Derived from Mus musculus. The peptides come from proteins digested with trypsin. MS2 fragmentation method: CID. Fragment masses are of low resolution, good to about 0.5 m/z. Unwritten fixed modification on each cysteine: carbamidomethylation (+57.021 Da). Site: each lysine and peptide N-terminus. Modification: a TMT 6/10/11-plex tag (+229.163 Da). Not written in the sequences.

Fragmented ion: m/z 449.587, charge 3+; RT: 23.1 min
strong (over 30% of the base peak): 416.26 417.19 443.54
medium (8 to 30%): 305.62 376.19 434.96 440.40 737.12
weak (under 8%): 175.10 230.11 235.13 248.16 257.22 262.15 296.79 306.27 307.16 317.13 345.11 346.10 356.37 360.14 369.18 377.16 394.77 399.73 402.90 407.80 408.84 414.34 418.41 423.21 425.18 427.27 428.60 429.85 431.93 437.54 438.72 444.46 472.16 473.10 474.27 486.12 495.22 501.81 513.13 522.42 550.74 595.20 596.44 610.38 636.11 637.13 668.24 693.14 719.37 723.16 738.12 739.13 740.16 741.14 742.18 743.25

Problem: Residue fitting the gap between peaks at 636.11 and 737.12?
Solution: The two peaks differ by 101.01; this matches threonine (T), residue mass 101.05.

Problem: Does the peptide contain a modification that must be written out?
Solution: No modification to report.

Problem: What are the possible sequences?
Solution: DAGYTPHK - 99%

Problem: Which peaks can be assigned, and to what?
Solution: 376.19: y1, 513.13: y2, 610.38: y3, 501.81: y7^2, 416.26: b2, 473.10: b3, 636.11: b4, 737.12: b5, 486.12: b7^2, 495.22: y2-H2O, 443.54: p-H2O^3, 377.16: y1 M+1, 474.27: b3 M+1, 637.13: b4 M+1, 738.12: b5 M+1

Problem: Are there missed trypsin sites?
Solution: No, none.

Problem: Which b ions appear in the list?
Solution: b2, b3, b4, b5 and b7.

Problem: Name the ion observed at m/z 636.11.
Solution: Peak m/z 636.11 -> b4: the first 4 residues (DAGY), charge 1+.